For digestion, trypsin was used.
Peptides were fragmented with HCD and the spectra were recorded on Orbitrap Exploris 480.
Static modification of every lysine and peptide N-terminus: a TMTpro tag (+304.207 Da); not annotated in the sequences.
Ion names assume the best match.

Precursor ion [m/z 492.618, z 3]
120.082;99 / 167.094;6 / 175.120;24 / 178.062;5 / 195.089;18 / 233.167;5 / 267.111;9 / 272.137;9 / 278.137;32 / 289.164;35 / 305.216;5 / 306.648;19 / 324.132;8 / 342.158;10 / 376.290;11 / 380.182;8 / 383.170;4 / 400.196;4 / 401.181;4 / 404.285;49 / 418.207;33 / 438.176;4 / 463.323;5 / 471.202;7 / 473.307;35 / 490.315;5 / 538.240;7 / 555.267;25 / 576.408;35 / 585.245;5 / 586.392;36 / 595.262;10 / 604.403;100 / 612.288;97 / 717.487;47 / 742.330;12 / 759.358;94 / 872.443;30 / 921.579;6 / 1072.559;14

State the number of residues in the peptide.
Residue count: 10.

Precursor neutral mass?
The value is 1474.832 Da, the product of (m/z − 1.00728) and 3.

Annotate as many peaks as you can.
b3 (604.403), immonium F (120.082), y5 (612.288), y6 (759.358), b1 (404.285), b4 (717.487), b3-H2O (586.392), b2-H2O (473.307), y2 (289.164), a3 (576.408), y3 (418.207), y4++ (278.137), y7 (872.443), y4 (555.267), y1 (175.120), y5++ (306.648), int. GH (195.089), y9 (1072.559), y6-NH3 (742.330), a1 (376.290), y5-NH3 (595.262), int. FGH (342.158), y2-NH3 (272.137), int. HE (267.111), int. GHE (324.132), y6++ (380.182), int. FGHE (471.202), y4-NH3 (538.240), int. GH-CO (167.094), b6 (921.579), a2 (463.323), cleaved tag (305.216), y3-NH3 (401.181), y3-H2O (400.196), int. GHEN (438.176)

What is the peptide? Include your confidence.
VSILFGHENR
Certainty: confident, 99%
Next best: none in contention

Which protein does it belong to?
Guanine nucleotide-binding protein subunit beta-5 (Gnb5, P62881), residues 360 to 369.

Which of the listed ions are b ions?
b1, b3, b4 and b6.

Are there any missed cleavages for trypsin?
Zero missed sites.